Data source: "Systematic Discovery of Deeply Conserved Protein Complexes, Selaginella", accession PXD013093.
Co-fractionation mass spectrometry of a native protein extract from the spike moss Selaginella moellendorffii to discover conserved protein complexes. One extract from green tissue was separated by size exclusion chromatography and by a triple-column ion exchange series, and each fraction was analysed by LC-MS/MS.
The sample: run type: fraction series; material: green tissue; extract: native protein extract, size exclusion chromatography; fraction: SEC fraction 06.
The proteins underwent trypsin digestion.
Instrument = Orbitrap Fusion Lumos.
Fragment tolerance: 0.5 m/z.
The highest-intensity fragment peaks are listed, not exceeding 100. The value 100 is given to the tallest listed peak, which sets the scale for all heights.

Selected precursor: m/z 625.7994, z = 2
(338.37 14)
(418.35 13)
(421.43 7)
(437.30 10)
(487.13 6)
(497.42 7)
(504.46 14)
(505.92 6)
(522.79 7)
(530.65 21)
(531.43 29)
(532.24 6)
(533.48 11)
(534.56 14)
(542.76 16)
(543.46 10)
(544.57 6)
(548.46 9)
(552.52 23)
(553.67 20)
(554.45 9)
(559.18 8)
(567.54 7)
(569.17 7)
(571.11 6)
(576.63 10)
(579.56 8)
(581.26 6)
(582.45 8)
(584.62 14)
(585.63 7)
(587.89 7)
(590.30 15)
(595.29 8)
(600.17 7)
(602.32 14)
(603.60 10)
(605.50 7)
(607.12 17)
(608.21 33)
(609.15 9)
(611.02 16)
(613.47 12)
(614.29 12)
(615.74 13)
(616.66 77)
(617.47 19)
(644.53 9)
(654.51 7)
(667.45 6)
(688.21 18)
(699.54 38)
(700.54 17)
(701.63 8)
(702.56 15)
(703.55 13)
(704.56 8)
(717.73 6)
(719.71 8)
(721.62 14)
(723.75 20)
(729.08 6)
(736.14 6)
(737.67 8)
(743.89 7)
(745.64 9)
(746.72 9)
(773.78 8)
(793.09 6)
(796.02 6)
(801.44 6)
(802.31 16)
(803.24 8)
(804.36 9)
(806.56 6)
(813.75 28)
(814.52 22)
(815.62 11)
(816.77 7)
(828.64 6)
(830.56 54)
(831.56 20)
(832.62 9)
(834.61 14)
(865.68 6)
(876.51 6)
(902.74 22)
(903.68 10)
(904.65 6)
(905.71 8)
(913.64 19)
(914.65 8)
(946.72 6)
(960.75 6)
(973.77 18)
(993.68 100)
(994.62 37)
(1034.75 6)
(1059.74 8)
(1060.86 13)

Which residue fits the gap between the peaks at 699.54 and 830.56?
The two peaks differ by 131.02; this matches methionine (M), residue mass 131.04.

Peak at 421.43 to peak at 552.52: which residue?
Delta = 131.09; match: methionine (M) (residue mass 131.04).

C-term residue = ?
It is arginine (R).

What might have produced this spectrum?
  SGIYMDFVYR (confidence 99%)

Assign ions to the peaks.
338.37 y2; 421.43 b4; 437.30 y3; 497.42 y7^2; 552.52 b5; 567.54 y4-NH3; 582.45 y9^2; 584.62 y4; 585.63 y4 13C; 616.66 precursor-H2O^2; 667.45 b6; 699.54 y5; 700.54 y5 13C; 830.56 y6; 831.56 y6 13C; 913.64 b8; 914.65 b8 13C; 993.68 y7; 994.62 y7 13C

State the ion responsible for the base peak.
m/z 993.68 is due to y7, that is, the last 7 residues (YMDFVYR), charge 1+.